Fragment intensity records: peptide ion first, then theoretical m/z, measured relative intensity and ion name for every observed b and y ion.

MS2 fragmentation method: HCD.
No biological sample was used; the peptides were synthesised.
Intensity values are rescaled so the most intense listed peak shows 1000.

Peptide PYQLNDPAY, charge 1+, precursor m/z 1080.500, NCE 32
{253.118, 30}[y2] {261.123, 300}[b2] {350.171, 270}[y3] {389.182, 1000}[b3] {465.198, 50}[y4] {502.266, 200}[b4] {616.309, 110}[b5] {692.325, 20}[y6]
{731.336, 380}[b6] {899.426, 40}[b8]

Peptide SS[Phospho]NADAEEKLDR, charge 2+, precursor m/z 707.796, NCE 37
{175.119, 670}[y1] {290.146, 200}[y2] {403.230, 360}[y3] {430.727, 140}[y7++] {488.241, 90}[y8++] {523.759, 100}[y9++] {531.325, 430}[y4] {660.367, 550}[y5]
{789.410, 670}[y6] {860.447, 1000}[y7] {975.474, 980}[y8] {1046.511, 450}[y9] {1160.554, 40}[y10]

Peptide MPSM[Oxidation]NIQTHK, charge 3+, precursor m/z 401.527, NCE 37
{147.113, 340}[y1] {229.101, 120}[b2] {284.172, 1000}[y2] {316.133, 200}[b3] {370.706, 20}[y6++] {385.219, 710}[y3] {444.224, 20}[y7++] {463.168, 120}[b4]
{487.740, 20}[y8++] {513.278, 430}[y4] {536.266, 20}[y9++] {577.211, 160}[b5] {626.362, 220}[y5] {740.405, 300}[y6] {887.440, 20}[y7] {974.472, 100}[y8]

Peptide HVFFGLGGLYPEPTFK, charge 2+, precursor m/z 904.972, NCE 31
{147.113, 50}[y1] {237.135, 1000}[b2] {294.181, 120}[y2] {384.203, 230}[b3] {395.229, 20}[y3] {492.282, 500}[y4] {531.271, 120}[b4] {588.293, 80}[b5]
{621.324, 30}[y5] {701.377, 180}[b6] {718.377, 670}[y6] {758.398, 70}[b7] {815.420, 60}[b8] {881.440, 180}[y7] {928.504, 170}[b9] {994.524, 30}[y8]
{1051.546, 110}[y9] {1091.567, 300}[b10] {1108.567, 320}[y10] {1221.651, 70}[y11] {1278.673, 230}[y12] {1317.663, 140}[b12] {1425.741, 190}[y13] {1515.763, 10}[b14]
{1572.810, 540}[y14] {1671.878, 50}[y15]

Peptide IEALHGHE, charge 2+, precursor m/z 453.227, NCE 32
{148.060, 190}[y1] {240.104, 250}[y4++] {243.134, 900}[b2] {285.119, 650}[y2] {314.171, 180}[b3] {332.164, 340}[y6++] {342.141, 750}[y3] {479.200, 830}[y4]
{592.284, 520}[y5] {663.321, 1000}[y6] {792.363, 590}[y7]

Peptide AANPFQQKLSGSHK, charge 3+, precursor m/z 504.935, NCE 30
{143.081, 240}[b2] {147.113, 100}[y1] {257.124, 20}[b3] {258.132, 40}[y5++] {284.172, 50}[y2] {354.177, 40}[b4] {371.204, 200}[y3] {428.225, 180}[y4]
{443.233, 30}[b8++] {499.775, 40}[b9++] {501.246, 130}[b5] {515.257, 600}[y5] {628.341, 290}[y6] {628.841, 140}[y11++] {685.862, 1000}[y12++] {998.542, 40}[b9]

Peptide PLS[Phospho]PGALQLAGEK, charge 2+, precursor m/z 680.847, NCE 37
{147.113, 1000}[y1] {211.144, 360}[b2] {276.155, 90}[y2] {333.177, 300}[y3] {378.142, 360}[b3] {404.214, 340}[y4] {492.280, 190}[y10++] {517.298, 330}[y5]
{645.357, 220}[y6] {758.441, 280}[y7] {829.478, 290}[y8] {886.499, 370}[y9] {983.552, 460}[y10]

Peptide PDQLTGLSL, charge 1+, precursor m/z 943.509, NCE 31
{213.087, 170}[b2] {341.146, 1000}[b3] {454.230, 310}[b4] {555.277, 100}[b5] {612.299, 210}[b6] {725.383, 150}[b7]

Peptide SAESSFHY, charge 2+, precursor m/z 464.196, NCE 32
{159.076, 740}[b2] {182.081, 100}[y1] {277.124, 30}[y4++] {288.119, 70}[b3] {319.140, 1000}[y2] {320.640, 30}[y5++] {375.151, 10}[b4] {466.208, 200}[y3]
{553.241, 210}[y4] {640.273, 530}[y5] {769.315, 450}[y6] {840.352, 60}[y7]

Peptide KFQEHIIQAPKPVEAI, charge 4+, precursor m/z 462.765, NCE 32
{132.102, 1000}[y1] {203.139, 270}[y2] {276.171, 20}[b2] {335.669, 190}[b5++] {392.211, 230}[b6++] {404.229, 20}[b3] {448.753, 160}[b7++] {473.270, 60}[b12+++]
{506.293, 100}[b13+++] {512.782, 240}[b8++] {533.272, 30}[b4] {548.301, 270}[b9++] {549.307, 130}[b14+++] {572.986, 30}[b15+++] {596.827, 80}[b10++] {660.875, 30}[b11++]
{670.331, 300}[b5] {758.935, 20}[b13++] {783.415, 180}[b6] {823.457, 20}[b14++] {896.499, 100}[b7] {1024.557, 40}[b8] {1095.595, 120}[b9]

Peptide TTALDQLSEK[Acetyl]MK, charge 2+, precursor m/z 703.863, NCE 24
{147.113, 110}[y1] {203.103, 240}[b2] {274.140, 340}[b3] {278.153, 110}[y2] {387.224, 150}[b4] {448.259, 130}[y3] {502.251, 170}[b5] {510.755, 40}[y8++]
{567.297, 90}[y9++] {577.301, 150}[y4] {602.816, 220}[y10++] {630.309, 90}[b6] {653.340, 80}[y11++] {664.333, 660}[y5] {743.393, 120}[b7] {777.417, 390}[y6]
{830.425, 10}[b8] {905.476, 340}[y7] {959.468, 10}[b9] {1020.503, 1000}[y8] {1129.573, 40}[b10] {1133.587, 440}[y9] {1204.624, 500}[y10] {1260.614, 40}[b11]

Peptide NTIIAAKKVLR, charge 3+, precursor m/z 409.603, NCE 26
{175.119, 50}[y1] {216.098, 140}[b2] {258.187, 30}[y4++] {288.203, 40}[y2] {322.234, 20}[y5++] {329.182, 20}[b3] {357.753, 60}[y6++] {387.271, 100}[y3]
{393.271, 310}[y7++] {449.813, 870}[y8++] {506.355, 1000}[y9++] {515.366, 130}[y4] {556.879, 300}[y10++] {643.461, 40}[y5] {714.498, 70}[y6] {785.536, 130}[y7]
{898.620, 30}[y8]